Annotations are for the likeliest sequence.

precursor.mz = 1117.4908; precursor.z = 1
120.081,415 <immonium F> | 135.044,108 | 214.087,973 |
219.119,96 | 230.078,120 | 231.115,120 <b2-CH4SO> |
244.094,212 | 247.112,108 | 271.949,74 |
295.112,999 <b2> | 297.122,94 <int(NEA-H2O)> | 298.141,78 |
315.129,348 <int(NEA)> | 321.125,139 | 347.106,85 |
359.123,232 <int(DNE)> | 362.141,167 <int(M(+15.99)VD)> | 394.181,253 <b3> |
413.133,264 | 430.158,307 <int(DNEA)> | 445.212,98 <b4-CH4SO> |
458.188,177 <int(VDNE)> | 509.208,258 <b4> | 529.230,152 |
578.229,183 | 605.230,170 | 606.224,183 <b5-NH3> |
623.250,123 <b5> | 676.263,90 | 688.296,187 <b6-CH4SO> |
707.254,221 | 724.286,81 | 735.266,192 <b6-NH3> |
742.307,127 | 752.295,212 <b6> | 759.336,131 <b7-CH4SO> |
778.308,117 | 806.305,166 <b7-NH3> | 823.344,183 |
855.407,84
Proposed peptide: FM(+15.99)VDNEAIY
P(correct): 0.99
Other candidates: none
Modifications: oxidation on M2 | Elemental formula: C50H72N10O17S | Mass error: +3.4 ppm | Bonds covered: 5 of 8 | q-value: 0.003 | Neutral mass: 1116.484 Da

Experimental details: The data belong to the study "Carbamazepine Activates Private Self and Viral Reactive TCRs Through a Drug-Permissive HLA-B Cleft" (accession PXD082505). Taxon: Homo sapiens. The study asks whether carbamazepine changes the HLA class I peptide repertoire of risk and non-risk HLA-B alleles, as part of explaining allele- and T-cell receptor-dependent carbamazepine hypersensitivity. Monoallelic 721.221 cells expressing HLA-B*15:02, HLA-B*57:01, HLA-B*58:01 or a B*58:01 T45M/E46A mutant were cultured without drug, with carbamazepine or with abacavir. Their HLA-bound peptides were profiled by immunopeptidomics (MAPPs). Conditions of this sample: strain: 721.221 B-lymphoblastoid cell line (monoallelic HLA); material: cells; genotype: HLA-B*15:02; treatment: no drug; extract: HLA class I-bound peptides (W6/32 immunoprecipitation, acid elution). The spectra come from peptides that were not subjected to protease digestion. For these measurements the instrument was Orbitrap Fusion and fragmentation was done by HCD.